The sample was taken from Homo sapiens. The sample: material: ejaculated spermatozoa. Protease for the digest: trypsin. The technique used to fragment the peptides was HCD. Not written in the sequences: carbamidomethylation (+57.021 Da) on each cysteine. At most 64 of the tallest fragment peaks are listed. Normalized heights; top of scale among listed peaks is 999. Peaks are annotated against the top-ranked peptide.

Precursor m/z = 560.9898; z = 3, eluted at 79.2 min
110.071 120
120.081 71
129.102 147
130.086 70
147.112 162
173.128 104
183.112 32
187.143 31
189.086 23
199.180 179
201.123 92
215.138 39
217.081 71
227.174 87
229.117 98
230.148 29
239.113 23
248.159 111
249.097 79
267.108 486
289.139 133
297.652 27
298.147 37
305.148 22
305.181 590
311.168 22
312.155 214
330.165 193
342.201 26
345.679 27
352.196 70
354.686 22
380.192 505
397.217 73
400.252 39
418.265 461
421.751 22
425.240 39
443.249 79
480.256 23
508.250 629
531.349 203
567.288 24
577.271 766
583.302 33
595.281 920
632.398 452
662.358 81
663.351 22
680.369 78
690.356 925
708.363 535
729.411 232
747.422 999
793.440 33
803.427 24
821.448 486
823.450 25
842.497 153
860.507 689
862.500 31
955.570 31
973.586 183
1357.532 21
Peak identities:
747.42	y7
690.36	b6-H2O
595.28	b5
577.27	b5-H2O
860.51	y8
508.25	b4
305.18	y3
708.36	b6
380.19	b3
267.11	b2
821.45	b7
418.27	y4
632.40	y6
729.41	y7-H2O
312.16	int LDT-H2O
531.35	y5
330.17	int LDT
973.59	y9
199.18	int LL-CO
147.11	y1
842.50	y8-H2O
129.10	y1-H2O
289.14	b5-H2O²⁺
110.07	Imm-H
248.16	y2
229.12	int LD
201.12	y4-NH3²⁺
227.17	int LL
249.10	b2-H2O
443.25	int LLDT
680.37	a6
217.08	int DT
130.09	y1-NH3
352.20	a3
215.14	int TL
400.25	y4-H2O
298.15	b5²⁺
187.14	int TL-CO
230.15	y2-H2O
345.68	b6-H2O²⁺
342.20	int LLD
567.29	b10-NH3²⁺
239.11	a2
189.09	int DT-CO
480.26	a4
421.75	y8-H2O²⁺
354.69	b6²⁺
Peptide: (ac)-SHLQSLLLDTLLGTK - confident
PTMs: acetylation on the N-terminus; Theoretical neutral mass: 1679.9458 Da; Error: +1.1 ppm; Bond coverage: 13 of 14; Source protein: Profilin-4 (PFN4, Q8NHR9); Position in protein: 2-16; Protein's organism: Homo sapiens; Neutral mass: 1679.948 Da; Order not fixed by the main ion series: S1-H2